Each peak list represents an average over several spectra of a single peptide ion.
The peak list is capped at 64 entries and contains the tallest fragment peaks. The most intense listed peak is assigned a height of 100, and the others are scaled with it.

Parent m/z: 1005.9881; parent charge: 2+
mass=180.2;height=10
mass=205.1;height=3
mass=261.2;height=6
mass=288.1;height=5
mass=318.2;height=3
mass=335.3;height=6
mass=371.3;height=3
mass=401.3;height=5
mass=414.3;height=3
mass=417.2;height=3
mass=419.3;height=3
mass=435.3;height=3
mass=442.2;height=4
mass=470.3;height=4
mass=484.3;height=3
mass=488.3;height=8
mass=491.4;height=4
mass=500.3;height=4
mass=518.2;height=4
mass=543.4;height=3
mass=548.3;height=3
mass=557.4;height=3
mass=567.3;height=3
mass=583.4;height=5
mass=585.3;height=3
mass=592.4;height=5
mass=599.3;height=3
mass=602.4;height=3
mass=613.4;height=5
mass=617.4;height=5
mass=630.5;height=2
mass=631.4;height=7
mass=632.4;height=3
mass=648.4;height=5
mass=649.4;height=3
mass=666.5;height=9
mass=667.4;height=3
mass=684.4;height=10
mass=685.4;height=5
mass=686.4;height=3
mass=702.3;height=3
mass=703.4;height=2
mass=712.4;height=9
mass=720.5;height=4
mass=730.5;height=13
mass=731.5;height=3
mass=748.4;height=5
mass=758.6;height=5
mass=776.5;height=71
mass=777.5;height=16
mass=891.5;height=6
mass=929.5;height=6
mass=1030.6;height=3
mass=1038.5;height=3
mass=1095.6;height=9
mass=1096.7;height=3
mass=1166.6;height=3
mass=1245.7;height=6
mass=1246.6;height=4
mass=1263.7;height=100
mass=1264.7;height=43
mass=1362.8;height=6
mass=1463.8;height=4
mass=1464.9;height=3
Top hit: LM(ox)GTETVPAGFDPSTGVTSK
How sure: firm, 99%
Mods: oxidation on M2
Chemical formula: C86H139N21O32S
Matched intensity: 67%
Cleavages seen: 13 of 19
Residues the ladder does not order: L1-M2, G3-T4, P13-S14, G16-V17, T18-K20
Ions assigned:
1263.7  y13
776.5  y8
1264.7  y13 13C
777.5  y8 13C
730.5  b7-H2O
1095.6  y11
631.4  b6-H2O
1245.7  y13-H2O
891.5  y9
1362.8  y14
261.2  b2
335.3  y3
748.4  b7
592.4  y6
401.3  b4-H2O
1463.8  y15
720.5  a7
491.4  y5
731.5  b7-H2O 13C
419.3  b4
548.3  b5
1096.7  y11 13C
1166.6  y12
1464.9  y15 13C
417.2  y4-NH3
1038.5  y10

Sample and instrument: Taxonomy: Zea mays. Fragmented using HCD. Fragment tolerance: 0.5 m/z.